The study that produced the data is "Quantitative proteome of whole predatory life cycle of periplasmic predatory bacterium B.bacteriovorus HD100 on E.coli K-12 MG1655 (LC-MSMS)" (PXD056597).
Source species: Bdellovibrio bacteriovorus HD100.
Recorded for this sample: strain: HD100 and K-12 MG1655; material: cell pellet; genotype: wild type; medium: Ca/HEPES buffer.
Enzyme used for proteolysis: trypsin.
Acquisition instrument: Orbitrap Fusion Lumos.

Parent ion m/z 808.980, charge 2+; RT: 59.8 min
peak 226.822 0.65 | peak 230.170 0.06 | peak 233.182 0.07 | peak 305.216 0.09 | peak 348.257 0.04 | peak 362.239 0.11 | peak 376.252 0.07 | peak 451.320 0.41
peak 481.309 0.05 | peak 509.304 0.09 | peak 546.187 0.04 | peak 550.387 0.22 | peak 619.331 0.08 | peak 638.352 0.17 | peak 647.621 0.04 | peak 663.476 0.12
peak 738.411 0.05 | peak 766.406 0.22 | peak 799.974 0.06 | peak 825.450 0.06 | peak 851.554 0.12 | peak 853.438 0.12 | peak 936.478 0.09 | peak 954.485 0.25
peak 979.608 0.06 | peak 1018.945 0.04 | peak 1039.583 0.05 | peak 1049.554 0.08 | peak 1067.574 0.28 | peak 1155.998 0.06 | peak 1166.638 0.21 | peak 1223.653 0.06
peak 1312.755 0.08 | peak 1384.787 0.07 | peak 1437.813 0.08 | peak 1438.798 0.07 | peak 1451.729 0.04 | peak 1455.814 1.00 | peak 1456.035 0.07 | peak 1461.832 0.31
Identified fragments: 451.320 y1, 550.387 y2, 663.476 y3, 851.554 y5, 979.608 y6, 362.239 b1, 509.304 b2, 638.352 b3, 766.406 b4, 853.438 b5, 954.485 b6, 1067.574 b7, 1166.638 b8, 936.478 b6-H2O, 1049.554 b7-H2O, 481.309 a2, 738.411 a4, 799.974 p-H2O++, 305.216 whole tag
Ranking:
1. [TMTpro]-GFEQSTIVK[TMTpro] [99%]
Modifications: a TMTpro tag on the N-terminus and a TMTpro tag on K9
Bonds covered: 8 of 8
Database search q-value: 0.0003
Species: Bdellovibrio bacteriovorus
Observed mass: 1615.945 Da
Order not fixed by the main ion series: none